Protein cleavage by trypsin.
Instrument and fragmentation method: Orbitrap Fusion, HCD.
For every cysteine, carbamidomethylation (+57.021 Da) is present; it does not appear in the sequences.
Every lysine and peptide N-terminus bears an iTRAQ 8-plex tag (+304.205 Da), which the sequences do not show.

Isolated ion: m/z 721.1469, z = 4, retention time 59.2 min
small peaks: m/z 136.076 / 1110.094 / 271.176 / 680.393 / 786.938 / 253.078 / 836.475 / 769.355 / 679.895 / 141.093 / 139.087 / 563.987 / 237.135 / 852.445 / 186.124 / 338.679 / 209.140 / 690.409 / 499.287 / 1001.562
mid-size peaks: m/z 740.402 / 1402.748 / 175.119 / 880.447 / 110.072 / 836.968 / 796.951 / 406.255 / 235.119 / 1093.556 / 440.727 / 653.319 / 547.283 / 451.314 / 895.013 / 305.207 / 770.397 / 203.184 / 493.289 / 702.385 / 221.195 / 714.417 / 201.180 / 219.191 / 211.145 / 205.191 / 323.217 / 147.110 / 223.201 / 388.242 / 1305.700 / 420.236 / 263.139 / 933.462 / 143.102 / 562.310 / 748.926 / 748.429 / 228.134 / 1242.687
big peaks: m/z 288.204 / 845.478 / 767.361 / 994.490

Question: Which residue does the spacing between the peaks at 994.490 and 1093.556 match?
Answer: Measured gap 99.066 versus residue mass 99.068: a match to valine (V).

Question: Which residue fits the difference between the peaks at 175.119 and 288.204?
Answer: Here the gap is 113.085, a match for leucine or isoleucine (L/I) with its residue mass of 113.084.

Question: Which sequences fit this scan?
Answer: TSCNLNVVPPHVEFLRPLTDLR
Assignment confidence: 0.99

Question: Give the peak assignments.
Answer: 110.072 immonium H; 175.119 y1; 209.140 int HV-28; 211.145 int PL; 228.134 int NL; 235.119 int PH; 237.135 int HV; 271.176 y2-17; 288.204 y2; 406.255 b1; 493.289 b2; 499.287 y12^3+; 563.987 y14^3+; 653.319 b3; 679.895 y11^2+; 680.393 y11^2+ isotope; 714.417 y6; 748.429 y12^2+; 748.926 y12^2+ isotope; 767.361 b4; 796.951 y13^2+; 836.475 y14-18^2+; 836.968 y14-17^2+; 845.478 y14^2+; 880.447 b5; 895.013 y15^2+; 994.490 b6; 1001.562 y17^2+; 1093.556 b7; 1242.687 y10-17